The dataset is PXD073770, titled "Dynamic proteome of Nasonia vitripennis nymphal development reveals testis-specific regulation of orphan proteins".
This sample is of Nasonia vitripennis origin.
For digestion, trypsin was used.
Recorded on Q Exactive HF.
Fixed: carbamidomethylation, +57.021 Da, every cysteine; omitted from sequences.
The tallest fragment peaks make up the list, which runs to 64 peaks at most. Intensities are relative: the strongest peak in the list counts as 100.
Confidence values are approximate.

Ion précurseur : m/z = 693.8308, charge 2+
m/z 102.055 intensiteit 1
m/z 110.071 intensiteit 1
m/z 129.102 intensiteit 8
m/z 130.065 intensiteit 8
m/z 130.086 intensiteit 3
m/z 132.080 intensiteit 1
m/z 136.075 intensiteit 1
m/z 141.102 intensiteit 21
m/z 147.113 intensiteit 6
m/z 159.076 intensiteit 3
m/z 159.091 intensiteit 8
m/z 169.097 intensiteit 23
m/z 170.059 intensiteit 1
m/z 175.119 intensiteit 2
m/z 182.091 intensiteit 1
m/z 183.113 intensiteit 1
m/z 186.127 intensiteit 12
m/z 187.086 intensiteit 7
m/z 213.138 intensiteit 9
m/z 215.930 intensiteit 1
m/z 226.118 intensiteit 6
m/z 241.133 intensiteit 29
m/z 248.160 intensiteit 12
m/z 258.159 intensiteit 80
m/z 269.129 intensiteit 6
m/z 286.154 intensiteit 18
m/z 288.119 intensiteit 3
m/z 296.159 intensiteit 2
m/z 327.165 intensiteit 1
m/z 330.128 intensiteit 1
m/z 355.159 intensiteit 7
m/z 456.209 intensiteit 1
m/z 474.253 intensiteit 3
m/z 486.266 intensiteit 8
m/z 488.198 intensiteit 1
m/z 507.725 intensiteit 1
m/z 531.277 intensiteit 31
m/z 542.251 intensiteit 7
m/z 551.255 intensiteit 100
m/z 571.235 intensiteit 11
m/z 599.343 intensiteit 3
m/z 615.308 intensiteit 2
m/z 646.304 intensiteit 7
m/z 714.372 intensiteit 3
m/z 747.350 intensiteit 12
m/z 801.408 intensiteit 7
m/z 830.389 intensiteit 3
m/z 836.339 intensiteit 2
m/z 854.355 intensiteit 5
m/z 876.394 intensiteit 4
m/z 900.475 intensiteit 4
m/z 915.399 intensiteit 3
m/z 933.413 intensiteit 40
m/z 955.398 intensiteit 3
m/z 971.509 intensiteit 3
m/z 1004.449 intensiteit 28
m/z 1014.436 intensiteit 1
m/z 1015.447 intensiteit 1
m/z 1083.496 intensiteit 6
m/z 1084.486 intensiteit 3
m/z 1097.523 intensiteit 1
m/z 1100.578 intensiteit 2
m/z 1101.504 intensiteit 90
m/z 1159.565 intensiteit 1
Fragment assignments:
102.06  imm E
129.10  y1-H2O+
130.09  y1-NH3+
141.10  PA-CO internal
147.11  y1+
159.09  imm W
169.10  PA internal
226.12  PAG internal
248.16  y2+
258.16  a2+
286.15  b2+
355.16  PAGE internal
456.21  PAGET internal
474.25  y4+
531.28  y5+
542.25  y11-H2O++
551.26  y11++
571.24  PAGETD internal
646.30  y6+
747.35  y7+
876.39  y8+
915.40  y9-H2O+
933.41  y9+
1004.45  y10+
1083.50  y11-H2O+
1084.49  y11-NH3+
1101.50  y11+
Potential peptides: {"WVPAGETDGPETK": "99%"}
Modified residues: none; Molecular formula: C61H91N15O22; Monoisotopic mass: 1385.6463 Da; Precursor mass error: +0.5 ppm; Backbone bonds with an ion: 10 of 12; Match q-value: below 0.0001; Observed mass: 1385.647 Da; Residues the ladder does not order: W1-V2, P10-E11
Probably co-isolated: SAEEAVSDIPNGAK (2+), giving b2+ 159.08, b3+ 288.12, y5+ 486.27, b5+ 488.20, y7+ 714.37, y8+ 801.41, y9+ 900.48, y10+ 971.51